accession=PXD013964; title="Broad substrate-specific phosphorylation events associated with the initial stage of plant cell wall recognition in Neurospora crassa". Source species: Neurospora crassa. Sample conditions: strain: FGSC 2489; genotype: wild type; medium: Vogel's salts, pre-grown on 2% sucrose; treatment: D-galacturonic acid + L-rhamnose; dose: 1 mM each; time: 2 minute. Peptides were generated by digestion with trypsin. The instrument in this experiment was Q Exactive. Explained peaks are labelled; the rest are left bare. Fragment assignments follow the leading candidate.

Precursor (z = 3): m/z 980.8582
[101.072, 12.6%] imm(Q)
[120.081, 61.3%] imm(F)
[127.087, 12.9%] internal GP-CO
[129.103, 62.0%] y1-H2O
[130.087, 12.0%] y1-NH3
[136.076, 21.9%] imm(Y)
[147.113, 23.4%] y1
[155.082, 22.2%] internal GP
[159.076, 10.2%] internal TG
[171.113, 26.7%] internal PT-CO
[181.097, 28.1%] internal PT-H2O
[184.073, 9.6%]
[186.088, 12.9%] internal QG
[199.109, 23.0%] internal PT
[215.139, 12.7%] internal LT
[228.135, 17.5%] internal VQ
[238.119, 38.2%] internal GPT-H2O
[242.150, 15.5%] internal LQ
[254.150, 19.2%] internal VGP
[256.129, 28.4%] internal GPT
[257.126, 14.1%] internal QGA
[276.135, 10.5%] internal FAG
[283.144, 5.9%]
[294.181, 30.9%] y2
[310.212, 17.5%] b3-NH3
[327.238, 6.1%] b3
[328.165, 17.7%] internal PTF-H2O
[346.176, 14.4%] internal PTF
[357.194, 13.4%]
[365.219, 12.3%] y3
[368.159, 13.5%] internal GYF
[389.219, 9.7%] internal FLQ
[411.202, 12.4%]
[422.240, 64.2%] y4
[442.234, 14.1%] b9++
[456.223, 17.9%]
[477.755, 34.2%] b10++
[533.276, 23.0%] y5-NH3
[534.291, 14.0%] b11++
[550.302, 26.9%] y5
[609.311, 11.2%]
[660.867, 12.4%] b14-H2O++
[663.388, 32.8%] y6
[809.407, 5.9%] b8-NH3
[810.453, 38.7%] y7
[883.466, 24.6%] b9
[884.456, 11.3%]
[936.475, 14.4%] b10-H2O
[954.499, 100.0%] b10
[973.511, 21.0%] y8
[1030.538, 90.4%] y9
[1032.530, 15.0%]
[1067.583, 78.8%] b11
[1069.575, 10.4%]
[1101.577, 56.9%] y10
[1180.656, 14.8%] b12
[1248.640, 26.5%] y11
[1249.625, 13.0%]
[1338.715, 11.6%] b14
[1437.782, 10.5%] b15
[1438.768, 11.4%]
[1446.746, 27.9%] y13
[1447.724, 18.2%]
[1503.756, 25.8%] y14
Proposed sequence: KVVQNEGAGALLTGVGPTFAGYFLQGAFK
Estimated probability: 99%
PTMs: none; Theoretical neutral mass: 2939.5545 Da; Mass error: -0.6 ppm; Intensity explained: 90%; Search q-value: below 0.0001; Protein match: Mitochondrial phosphate carrier protein (NCU05390, Q1K8S4); Position in protein: 74-102; Organism: Neurospora crassa; Residues the ladder does not order: K1-V3, Q4-G9, T13-G14, P17-T18